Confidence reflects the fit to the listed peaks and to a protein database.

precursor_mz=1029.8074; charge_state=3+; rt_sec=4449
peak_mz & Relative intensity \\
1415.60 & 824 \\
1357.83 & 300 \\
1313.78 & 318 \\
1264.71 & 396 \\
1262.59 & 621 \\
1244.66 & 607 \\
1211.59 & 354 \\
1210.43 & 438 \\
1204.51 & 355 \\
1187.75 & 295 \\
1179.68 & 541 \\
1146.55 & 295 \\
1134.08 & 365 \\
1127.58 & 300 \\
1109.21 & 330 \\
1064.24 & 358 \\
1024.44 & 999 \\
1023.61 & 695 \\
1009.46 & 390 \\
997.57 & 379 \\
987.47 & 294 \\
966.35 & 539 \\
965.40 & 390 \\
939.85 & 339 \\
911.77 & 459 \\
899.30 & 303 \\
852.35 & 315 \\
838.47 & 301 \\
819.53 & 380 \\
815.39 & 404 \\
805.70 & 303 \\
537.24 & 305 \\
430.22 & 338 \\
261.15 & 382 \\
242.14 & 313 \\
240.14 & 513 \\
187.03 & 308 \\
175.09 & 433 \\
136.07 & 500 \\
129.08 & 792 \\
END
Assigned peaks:
261.15,y3 +GGK
537.24,y5 +FE
852.35,y8 +GEE
1210.43,y12
1179.68,y22(2+)
1357.83,y26(2+)
1415.60,y27(2+) +D
430.22,b4
815.39,b15(2+)
1146.55,b22(2+)
129.08,y1-H2O
240.14,b2-H2O
187.03,b3(2+) or y2-NH3
1023.61,precursor-H2O(3+)
1211.59,y12 M+1
Best match: EKDGAVEAEDRVTIDFTGSVDGEEFEGGK via the M+1 peak
Assignment confidence: speculative
Measured neutral mass: 3086.400 Da (M+1 peak)

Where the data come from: Peptides were produced with trypsin as the protease. Precursors were fragmented using HCD; instrument: Orbitrap Fusion. The fragment scans are low resolution (about ±0.5 m/z).